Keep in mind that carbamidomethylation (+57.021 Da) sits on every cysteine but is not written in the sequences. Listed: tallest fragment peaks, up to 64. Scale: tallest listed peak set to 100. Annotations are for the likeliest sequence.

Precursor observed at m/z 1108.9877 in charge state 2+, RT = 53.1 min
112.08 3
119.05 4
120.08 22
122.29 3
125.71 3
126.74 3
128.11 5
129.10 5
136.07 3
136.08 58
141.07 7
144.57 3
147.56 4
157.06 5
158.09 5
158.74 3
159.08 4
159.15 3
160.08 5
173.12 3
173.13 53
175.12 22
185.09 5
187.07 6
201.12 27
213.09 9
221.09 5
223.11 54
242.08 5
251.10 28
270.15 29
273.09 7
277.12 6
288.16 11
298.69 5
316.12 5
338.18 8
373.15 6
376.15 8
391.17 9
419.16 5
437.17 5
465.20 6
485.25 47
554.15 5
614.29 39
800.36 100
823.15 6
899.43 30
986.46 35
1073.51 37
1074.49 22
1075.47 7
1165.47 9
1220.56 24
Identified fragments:
mz,ion
120.08,F immonium
136.08,Y immonium
141.07,int GT-H2O
158.09,y1-NH3
159.08,int GT
173.13,a2
175.12,y1
187.07,int GE
201.12,b2
221.09,int YG
223.11,int SY-CO
251.10,int SY
270.15,b3-H2O
277.12,int EF
288.16,b3
316.12,int GEE
338.18,y2
485.25,y3
614.29,y4
800.36,y6
899.43,y7
986.46,y8
1073.51,y9
1220.56,y10
Candidates:
1. TVSYGTDSGEFSSVGEEFYR - 0.99
Modified residues: none
Chemical formula: C97H137N23O37
Explained intensity: 79%
From protein: Spartin (SPART, Q8N0X7)
Species: Homo sapiens
Measured neutral mass: 2215.961 Da

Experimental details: This one is from Homo sapiens. Note that fragmentation was by HCD.